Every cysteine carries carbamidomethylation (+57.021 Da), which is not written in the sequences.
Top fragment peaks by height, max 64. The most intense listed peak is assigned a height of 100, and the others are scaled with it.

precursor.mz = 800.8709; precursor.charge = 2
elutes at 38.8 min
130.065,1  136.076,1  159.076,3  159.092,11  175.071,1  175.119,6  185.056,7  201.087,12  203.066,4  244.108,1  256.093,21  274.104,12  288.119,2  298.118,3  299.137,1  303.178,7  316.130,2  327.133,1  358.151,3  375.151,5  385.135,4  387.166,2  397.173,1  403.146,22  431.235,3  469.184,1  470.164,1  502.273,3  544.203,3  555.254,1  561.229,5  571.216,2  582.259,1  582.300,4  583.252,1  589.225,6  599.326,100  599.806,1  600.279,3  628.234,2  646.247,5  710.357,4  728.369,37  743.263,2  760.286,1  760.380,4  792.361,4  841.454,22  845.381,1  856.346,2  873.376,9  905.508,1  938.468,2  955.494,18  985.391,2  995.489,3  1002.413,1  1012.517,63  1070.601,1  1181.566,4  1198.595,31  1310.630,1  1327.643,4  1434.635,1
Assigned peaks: y5 599.326, y9 1012.517, y6 728.369, y10 1198.595, y7 841.454, b4 403.146, b3-H2O 256.093, y8 955.494, internal-AE 201.087, b3 274.104, imm W 159.092, b8 873.376, b2-H2O 185.056, y2 303.178, y1 175.119, b5 589.225, a4 375.151, a5 561.229, b6 646.247, y5-NH3 582.300, precursor-NH3 2+ 792.361, b2 203.066, y6-H2O 710.357, b4-H2O 385.135, y10-NH3 1181.566, y11 1327.643, y9-NH3 995.489, internal-SA 159.076, y3 431.235, internal-EW-H2O 298.118, y4 502.273, internal-WGN 358.151, internal-SAE 288.119, b7-NH3 743.263, b8-NH3 856.346, internal-EW 316.130, internal-AEW 387.166, b6-H2O 628.234, y8-NH3 938.468, b5-H2O 571.216, b9-NH3 985.391, b7 760.286, y10 2+ 599.806, a8 845.381, b9 1002.413, a2 175.071, internal-WG 244.108
ID: DSAEWGNLEPAQQR
Probability: 0.99
Calculated mass: 1599.7277 Da
Precursor mass error: -0.3 ppm
Protein's organism: Synechocystis sp.
Observed mass: 1599.727 Da

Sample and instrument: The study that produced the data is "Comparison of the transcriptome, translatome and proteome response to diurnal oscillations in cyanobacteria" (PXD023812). The origin of the sample is Synechocystis sp. PCC 6803 substr. GT-I. Recorded for this sample: strain: PCC 6803 substrain GT-I; material: cells; medium: BG-11; setting: turbidostat photobioreactor, artificial day-night light regime, 7% CO2. The digest was prepared with trypsin. Recorded with HCD fragmentation (instrument: Q Exactive HF).